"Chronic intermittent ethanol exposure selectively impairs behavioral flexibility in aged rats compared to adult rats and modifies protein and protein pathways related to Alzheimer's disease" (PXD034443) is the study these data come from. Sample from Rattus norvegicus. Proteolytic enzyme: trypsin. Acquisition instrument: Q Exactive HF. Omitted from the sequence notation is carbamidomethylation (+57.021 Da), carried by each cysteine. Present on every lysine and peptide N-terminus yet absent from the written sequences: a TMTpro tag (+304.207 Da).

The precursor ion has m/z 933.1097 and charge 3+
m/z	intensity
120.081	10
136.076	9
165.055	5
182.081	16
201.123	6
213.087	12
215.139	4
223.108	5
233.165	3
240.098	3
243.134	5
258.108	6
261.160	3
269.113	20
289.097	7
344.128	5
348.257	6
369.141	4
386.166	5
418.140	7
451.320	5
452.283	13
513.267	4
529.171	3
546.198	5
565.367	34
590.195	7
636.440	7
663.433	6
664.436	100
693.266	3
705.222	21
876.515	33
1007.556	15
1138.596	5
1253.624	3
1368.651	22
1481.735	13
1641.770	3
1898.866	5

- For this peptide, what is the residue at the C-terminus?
  That is tyrosine (Y).

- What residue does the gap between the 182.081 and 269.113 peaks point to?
  The distance between the peaks is 87.032, which fits the residue mass of serine (S), 87.032.

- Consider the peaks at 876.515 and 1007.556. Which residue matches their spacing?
  With a residue mass of 131.040, methionine (M) matches the gap of 131.041.

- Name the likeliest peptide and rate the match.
  FLVPDMMDDICQEQFLELSY 99%

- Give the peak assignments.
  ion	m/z
immonium F	120.081
immonium Y	136.076
y1+	182.081
int LS	201.123
int PD	213.087
int LE-CO	215.139
int FL-CO	233.165
int QE-H2O	240.098
int LE	243.134
int QE	258.108
int FL	261.160
y2+	269.113
int CQ	289.097
int PDM	344.128
int QEQ	386.166
int CQE	418.140
b1+	452.283
int CQEQ	546.198
b2+	565.367
int PDMMD	590.195
a3+	636.440
b3+	664.436
int PDMMDD	705.222
b5+	876.515
b6+	1007.556
b7+	1138.596
b8+	1253.624
b9+	1368.651
b10+	1481.735
b11+	1641.770
b13+	1898.866

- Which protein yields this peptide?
  KH domain-containing, RNA-binding, signal transduction-associated protein 1 (Khdrbs1, Q91V33), residues 254 to 273.

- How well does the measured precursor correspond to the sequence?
  The theoretical value, m/z 933.1080, yields a relative error of +1.8 ppm.

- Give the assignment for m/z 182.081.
  Identity of m/z 182.081: y1+ - the last residue (Y), charge 1+.

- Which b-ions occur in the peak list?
  b1, b2, b3, b5, b6, b7, b8, b9, b10, b11 and b13.